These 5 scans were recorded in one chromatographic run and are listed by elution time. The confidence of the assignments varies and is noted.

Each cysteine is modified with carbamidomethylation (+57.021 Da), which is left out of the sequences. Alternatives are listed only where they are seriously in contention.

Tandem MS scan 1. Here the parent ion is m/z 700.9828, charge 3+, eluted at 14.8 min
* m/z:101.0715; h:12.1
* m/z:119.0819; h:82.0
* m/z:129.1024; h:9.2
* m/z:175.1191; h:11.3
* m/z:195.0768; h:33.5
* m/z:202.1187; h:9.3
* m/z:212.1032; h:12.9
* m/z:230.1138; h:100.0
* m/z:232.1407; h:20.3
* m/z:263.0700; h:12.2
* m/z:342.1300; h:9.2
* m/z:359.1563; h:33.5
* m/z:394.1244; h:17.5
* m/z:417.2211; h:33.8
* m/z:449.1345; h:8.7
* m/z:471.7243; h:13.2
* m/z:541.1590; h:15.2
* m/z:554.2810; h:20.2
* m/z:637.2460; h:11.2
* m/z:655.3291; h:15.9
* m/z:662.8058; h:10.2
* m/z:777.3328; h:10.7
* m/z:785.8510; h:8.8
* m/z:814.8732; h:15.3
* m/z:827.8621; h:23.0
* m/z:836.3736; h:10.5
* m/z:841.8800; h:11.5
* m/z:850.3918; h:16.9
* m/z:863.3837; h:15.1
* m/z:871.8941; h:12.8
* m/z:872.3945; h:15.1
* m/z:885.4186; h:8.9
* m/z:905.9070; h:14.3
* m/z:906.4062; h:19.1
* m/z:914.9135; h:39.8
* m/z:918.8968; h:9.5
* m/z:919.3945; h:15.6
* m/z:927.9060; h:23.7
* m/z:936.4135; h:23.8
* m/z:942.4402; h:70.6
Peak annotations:
175.1191,y1
232.1407,y2
417.2211,y4
554.2810,y5
655.3291,y6
885.4186,y8
942.4402,y9
471.7243,y9²⁺
785.8510,y14²⁺
836.3736,y15²⁺
871.8941,y16²⁺
936.4135,y17²⁺
230.1138,b2
359.1563,b3
662.8058,y12-NH3²⁺
777.3328,y14-NH3²⁺
827.8621,y15-NH3²⁺
863.3837,y16-NH3²⁺
927.9060,y17-NH3²⁺
212.1032,b2-H2O
342.1300,b3-NH3
202.1187,a2
101.0715,immonium Q
872.3945,y16²⁺ isotope
Putative peptide: TQEATNDQ[Deamidated]NRGTETHGQGR
How sure: 0.45
Alternatives: TQEATN[Deamidated]DQNRGTETHGQGR, 0.30; TQEATNDQN[Deamidated]RGTETHGQGR, 0.25
The peaks do not settle the modification site.
Taxon: Homo sapiens

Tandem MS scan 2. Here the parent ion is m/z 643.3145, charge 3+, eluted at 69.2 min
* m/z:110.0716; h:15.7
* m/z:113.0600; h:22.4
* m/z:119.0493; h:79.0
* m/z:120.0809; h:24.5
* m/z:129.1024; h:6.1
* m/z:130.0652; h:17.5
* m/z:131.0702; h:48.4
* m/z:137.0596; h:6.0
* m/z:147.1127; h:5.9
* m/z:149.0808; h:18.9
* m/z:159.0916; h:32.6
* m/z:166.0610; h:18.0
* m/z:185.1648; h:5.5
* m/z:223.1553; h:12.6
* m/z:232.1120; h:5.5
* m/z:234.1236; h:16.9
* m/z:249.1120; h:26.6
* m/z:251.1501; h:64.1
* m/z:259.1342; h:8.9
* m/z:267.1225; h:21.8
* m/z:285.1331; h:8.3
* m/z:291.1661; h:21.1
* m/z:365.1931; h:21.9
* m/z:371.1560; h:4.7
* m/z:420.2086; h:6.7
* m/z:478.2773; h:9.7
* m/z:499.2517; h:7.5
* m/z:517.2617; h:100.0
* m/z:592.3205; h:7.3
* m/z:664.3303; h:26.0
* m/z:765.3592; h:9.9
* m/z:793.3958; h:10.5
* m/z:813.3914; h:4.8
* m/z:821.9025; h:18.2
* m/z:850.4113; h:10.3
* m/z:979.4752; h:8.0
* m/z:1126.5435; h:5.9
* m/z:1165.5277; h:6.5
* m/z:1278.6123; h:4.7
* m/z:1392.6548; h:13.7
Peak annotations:
147.1127,y1
291.1661,y3
420.2086,y4
517.2617,y5
259.1342,y5²⁺
664.3303,y6
850.4113,y7
1165.5277,y10
1278.6123,y11
1392.6548,y12
765.3592,y13²⁺
821.9025,y14²⁺
129.1024,y1-H2O
499.2517,y5-H2O
813.3914,y14-NH3²⁺
223.1553,internal LH-CO
251.1501,internal LH
365.1931,internal LHN
371.1560,internal PEGS
478.2773,internal LHNL
110.0716,immonium H
120.0809,immonium F
159.0916,immonium W
Putative peptide: [Acetyl]-DKLHNLNSNWFPEGSK
How sure: 0.99
Formula: C86H126N24O27
Calculated monoisotopic mass: 1926.9224 Da
Explained intensity: 57%
Bond coverage: 11 of 15

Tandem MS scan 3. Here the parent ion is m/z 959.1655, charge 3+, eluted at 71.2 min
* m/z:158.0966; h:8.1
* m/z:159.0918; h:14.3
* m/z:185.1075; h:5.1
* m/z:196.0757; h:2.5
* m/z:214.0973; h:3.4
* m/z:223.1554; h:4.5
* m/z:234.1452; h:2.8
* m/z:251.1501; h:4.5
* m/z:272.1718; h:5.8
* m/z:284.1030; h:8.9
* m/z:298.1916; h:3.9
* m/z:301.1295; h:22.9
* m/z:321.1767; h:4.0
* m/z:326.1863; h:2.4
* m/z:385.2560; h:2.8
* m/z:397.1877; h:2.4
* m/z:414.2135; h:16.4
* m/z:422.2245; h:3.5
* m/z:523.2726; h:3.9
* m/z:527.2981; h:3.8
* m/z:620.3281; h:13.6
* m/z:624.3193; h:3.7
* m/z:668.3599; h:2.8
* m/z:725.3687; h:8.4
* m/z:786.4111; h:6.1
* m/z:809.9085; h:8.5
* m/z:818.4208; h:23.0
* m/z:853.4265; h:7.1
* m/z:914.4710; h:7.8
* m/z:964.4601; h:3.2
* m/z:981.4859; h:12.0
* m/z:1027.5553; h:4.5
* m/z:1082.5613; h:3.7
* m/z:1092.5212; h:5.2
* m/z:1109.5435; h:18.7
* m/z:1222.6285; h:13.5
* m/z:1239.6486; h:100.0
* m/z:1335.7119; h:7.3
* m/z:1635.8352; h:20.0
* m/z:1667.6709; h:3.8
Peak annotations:
234.1452,y2
321.1767,y3
422.2245,y4
523.2726,y5
624.3193,y6
725.3687,y7
853.4265,y8
981.4859,y9
1109.5435,y10
1222.6285,y11
1335.7119,y12
668.3599,y12²⁺
1635.8352,y14
818.4208,y14²⁺
964.4601,y9-NH3
1092.5212,y10-NH3
809.9085,y14-NH3²⁺
301.1295,internal WN
414.2135,internal WNL
527.2981,internal WNLL
159.0918,immonium W
Putative peptide: [Acetyl]-EQQNKVLETKWNLLQQQTTTTSSK
How sure: 0.90
Alternatives: EQQNK[Acetyl]VLETKWNLLQQQTTTTSSK, 0.05
The peaks do not settle the modification site.
Formula: C123H203N35O44
Calculated monoisotopic mass: 2874.4723 Da
Explained intensity: 51%
Bond coverage: 12 of 23
Taxon: Homo sapiens

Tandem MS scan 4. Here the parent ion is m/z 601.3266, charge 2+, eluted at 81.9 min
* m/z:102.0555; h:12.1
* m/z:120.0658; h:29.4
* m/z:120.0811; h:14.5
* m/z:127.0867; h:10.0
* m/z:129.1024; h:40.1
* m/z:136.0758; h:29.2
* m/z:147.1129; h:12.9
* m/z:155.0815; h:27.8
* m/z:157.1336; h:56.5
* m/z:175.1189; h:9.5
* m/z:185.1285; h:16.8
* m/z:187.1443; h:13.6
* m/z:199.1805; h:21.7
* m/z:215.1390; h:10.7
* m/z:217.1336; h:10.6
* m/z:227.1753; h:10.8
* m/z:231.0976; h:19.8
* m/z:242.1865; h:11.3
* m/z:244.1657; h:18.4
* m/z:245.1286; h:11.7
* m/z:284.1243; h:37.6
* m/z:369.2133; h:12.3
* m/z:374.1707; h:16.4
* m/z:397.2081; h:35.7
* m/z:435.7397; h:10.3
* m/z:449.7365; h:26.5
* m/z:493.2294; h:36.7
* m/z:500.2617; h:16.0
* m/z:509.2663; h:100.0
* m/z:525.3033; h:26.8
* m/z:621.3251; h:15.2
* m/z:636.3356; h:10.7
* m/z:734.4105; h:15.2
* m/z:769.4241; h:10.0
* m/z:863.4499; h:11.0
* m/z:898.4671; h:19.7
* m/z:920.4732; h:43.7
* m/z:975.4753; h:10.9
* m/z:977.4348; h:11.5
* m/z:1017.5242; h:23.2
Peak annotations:
120.0658,y1
493.2294,y4
621.3251,y5
734.4105,y6
863.4499,y7
920.4732,y8
1017.5242,y9
509.2663,y9²⁺
185.1285,b2
102.0555,y1-H2O
231.0976,y2-H2O
500.2617,y9-H2O²⁺
157.1336,a2
127.0867,internal PG-CO
155.0815,internal PG
217.1336,internal PF-CO
242.1865,internal LK
245.1286,internal PF
284.1243,internal PGQ[Deamidated]
374.1707,internal PFE
397.2081,internal LPGQ[Deamidated]
525.3033,internal PGQ[Deamidated]LK
120.0811,immonium F
Putative peptide: ALPGQ[Deamidated]LKPFET
How sure: 0.99
Formula: C56H88N12O17
Calculated monoisotopic mass: 1200.6390 Da
Explained intensity: 68%
Bond coverage: 7 of 10
Taxon: Homo sapiens

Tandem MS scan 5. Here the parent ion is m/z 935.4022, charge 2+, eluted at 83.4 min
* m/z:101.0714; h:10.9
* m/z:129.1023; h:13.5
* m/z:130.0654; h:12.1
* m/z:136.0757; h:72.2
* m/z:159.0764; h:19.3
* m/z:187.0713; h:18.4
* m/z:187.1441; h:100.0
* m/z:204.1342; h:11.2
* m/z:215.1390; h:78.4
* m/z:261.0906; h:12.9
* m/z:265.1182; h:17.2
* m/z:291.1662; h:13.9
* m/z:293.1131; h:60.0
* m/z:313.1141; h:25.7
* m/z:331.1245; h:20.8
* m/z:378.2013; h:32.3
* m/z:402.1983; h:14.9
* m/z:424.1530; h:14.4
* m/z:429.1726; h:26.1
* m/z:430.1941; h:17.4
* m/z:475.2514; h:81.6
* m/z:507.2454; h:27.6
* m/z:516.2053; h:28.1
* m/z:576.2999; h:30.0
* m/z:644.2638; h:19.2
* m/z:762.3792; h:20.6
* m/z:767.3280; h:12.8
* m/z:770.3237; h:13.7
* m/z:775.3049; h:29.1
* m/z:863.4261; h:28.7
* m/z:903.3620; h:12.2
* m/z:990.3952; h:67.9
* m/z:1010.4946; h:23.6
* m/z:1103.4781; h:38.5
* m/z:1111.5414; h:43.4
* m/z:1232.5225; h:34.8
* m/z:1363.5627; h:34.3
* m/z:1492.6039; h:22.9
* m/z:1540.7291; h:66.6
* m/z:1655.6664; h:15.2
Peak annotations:
429.1726,y4
516.2053,y5
644.2638,y6
775.3049,y7
903.3620,y8
990.3952,y9
1103.4781,y10
1232.5225,y11
1363.5627,y12
1492.6039,y13
1655.6664,y14
215.1390,b2
378.2013,b3
507.2454,b4
767.3280,b6
187.1441,a2
159.0764,internal AS
261.0906,internal EM
265.1182,internal YE-CO
293.1131,internal YE
424.1530,internal YEM
101.0714,immonium Q
136.0757,immonium Y
Putative peptide: TLYEMELSQMQSHASD
How sure: 0.99
Formula: C77H120N20O30S2
Calculated monoisotopic mass: 1868.7921 Da
Explained intensity: 63%
Bond coverage: 11 of 15
Taxon: Homo sapiens

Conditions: Material from Homo sapiens was analysed. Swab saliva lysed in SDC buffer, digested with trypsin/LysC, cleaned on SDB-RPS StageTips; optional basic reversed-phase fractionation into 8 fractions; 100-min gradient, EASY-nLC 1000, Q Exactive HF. Experimental condition: material: saliva; clinical group: healthy; fraction: 6. The data were collected using HCD fragmentation.